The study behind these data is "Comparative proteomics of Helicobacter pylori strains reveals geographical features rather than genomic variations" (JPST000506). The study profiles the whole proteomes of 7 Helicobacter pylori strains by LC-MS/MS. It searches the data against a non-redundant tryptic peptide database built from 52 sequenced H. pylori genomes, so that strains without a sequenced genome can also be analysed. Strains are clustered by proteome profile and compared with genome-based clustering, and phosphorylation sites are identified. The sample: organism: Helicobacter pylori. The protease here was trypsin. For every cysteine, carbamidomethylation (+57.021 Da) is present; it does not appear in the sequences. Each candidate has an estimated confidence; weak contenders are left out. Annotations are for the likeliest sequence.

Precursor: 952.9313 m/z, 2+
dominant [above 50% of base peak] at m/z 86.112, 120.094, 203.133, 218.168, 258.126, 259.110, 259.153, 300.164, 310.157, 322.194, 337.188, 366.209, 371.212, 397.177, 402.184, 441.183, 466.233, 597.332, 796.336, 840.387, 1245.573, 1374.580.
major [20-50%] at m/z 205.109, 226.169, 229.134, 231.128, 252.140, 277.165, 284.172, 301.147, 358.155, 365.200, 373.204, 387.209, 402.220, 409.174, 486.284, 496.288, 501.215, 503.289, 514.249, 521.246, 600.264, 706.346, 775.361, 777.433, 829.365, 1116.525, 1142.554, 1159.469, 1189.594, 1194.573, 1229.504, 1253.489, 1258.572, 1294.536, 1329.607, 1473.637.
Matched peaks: y2 +FR (322.194); y5 +FGA (597.332); y7 +NE (840.387); y9 +YL (1116.525); y10 +E (1245.573); y11 +E (1374.580); y12 +V (1473.637); y14-NH3++ (829.365); b5-NH3 (514.249)
Proposed sequence: VMNSVEEYLNEFGAFR
Match confidence: 90%
Alternative assignments: none in contention
Modified residues: none
Calculated mass: 1903.8774 Da
Precursor mass error: -15.4 ppm
Share of listed intensity explained: 18%
Precursor neutral mass: 1903.848 Da